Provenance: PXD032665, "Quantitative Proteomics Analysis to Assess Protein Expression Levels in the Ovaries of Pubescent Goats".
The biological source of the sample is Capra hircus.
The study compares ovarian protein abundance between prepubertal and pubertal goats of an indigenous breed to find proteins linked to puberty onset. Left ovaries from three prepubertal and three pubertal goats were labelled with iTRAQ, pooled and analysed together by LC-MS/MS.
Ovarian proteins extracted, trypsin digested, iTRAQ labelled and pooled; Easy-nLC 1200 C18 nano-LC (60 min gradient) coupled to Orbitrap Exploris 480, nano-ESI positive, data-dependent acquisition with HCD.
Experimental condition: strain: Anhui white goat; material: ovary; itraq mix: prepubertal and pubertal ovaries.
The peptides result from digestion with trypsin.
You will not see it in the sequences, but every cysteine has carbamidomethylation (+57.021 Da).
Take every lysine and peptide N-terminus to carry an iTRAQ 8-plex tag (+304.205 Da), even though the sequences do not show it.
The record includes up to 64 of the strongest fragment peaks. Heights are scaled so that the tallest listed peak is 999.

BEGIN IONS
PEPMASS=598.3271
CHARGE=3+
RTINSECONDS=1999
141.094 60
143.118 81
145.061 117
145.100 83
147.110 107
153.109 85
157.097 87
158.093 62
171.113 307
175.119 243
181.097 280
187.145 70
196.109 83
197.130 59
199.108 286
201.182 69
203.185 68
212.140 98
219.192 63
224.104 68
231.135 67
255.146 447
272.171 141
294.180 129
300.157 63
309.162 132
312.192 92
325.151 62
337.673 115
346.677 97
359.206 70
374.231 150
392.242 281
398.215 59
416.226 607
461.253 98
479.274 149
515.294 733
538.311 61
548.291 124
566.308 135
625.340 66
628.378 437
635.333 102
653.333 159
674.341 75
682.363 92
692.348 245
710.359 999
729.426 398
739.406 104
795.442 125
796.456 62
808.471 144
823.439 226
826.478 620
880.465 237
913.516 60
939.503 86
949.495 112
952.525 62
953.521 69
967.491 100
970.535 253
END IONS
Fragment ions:
  143.118 int GL-CO
  145.061 int SG
  157.097 int VG
  158.093 y_1-NH3
  171.113 int GL
  175.119 y_1
  181.097 int PT-H2O
  199.108 int PT
  255.146 y_2-NH3
  272.171 y_2
  294.180 int PTI-H2O
  312.192 int PTI
  359.206 y_3
  392.242 b_1
  398.215 y_4-H2O
  416.226 y_4
  479.274 b_2
  515.294 y_5
  538.311 a_3
  548.291 b_3-H2O
  566.308 b_3
  628.378 y_6
  635.333 b_4-H2O
  653.333 b_4
  682.363 a_5
  692.348 b_5-H2O
  710.359 b_5
  729.426 y_7
  808.471 y_8-H2O
  823.439 b_6
  826.478 y_8
  880.465 b_7
  913.516 y_9
  939.503 a_8
  949.495 b_8-H2O
  952.525 y_10-H2O
  953.521 y_10-NH3
  967.491 b_8
  970.535 y_10
Top candidate: SSSSGLGSPTIVGSPR (high, 99%)
Calculated monoisotopic mass: 1791.9633 Da | Precursor error: -2.2 ppm | Matched intensity: 81% | Backbone bonds with an ion: 15 of 15 | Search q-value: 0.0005 | Observed mass: 1791.959 Da